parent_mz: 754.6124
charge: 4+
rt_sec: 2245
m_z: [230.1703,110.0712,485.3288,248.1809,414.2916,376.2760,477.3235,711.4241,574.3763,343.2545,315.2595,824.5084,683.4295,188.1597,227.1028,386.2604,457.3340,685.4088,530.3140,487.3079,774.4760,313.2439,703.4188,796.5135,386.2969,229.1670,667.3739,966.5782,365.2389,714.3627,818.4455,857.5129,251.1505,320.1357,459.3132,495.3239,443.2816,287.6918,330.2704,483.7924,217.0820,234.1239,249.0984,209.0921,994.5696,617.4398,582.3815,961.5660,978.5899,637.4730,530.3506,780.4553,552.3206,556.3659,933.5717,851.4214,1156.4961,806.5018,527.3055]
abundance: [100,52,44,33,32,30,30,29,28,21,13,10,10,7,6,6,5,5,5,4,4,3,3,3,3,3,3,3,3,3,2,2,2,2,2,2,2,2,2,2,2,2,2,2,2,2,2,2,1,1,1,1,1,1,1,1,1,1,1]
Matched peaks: 376.28: y1; 477.32: y2; 574.38: y3; 287.69: y3^2+; 703.42: y4; 818.45: y5; 343.25: b1; 414.29: b2; 485.33: b3; 582.38: b4; 711.42: b5; 824.51: b6; 961.57: b7; 459.31: y2-H2O; 556.37: y3-H2O; 685.41: y4-H2O; 806.50: b6-H2O; 780.46: b11-H3PO4^2+; 315.26: a1; 386.30: a2; 457.33: a3; 683.43: a5; 796.51: a6; 933.57: a7; 209.09: int(PE-H2O); 227.10: int(PE); 251.15: int(LH); 495.32: int(HK[TMT6plex]); 530.31: int(K[TMT6plex]GD); 667.37: int(HK[TMT6plex]GD); 110.07: imm H; 230.17: intact tag
Possible identities:
1) [TMT6plex]-IAAPELHK[TMT6plex]GDS[Phospho]DS[Phospho]EEDEPTK[TMT6plex] - 99%
PTMs: a TMT 6/10/11-plex tag on the N-terminus, a TMT 6/10/11-plex tag on K8, phosphorylation on S11, phosphorylation on S13 and a TMT 6/10/11-plex tag on K20 | Formula: C114[13C]12H204N27[15N]3O50P2 | Monoisotopic mass: 3014.4131 Da | Precursor mass error: +2.4 ppm | Intensity explained: 82% | Source protein: Proline-rich protein PRCC (PRCC, Q92733) | Taxon: Homo sapiens

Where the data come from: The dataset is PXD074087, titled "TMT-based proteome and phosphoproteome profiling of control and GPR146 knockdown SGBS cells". Species of origin: Homo sapiens. The sample: strain: SGBS; material: preadipocyte cells; extract: TiO2-enriched phosphopeptides; multiplexed conditions: control and GPR146 knockdown, 3 replicates each. The proteins were cleaved with trypsin. How were the spectra acquired? On Orbitrap Fusion Lumos, using HCD.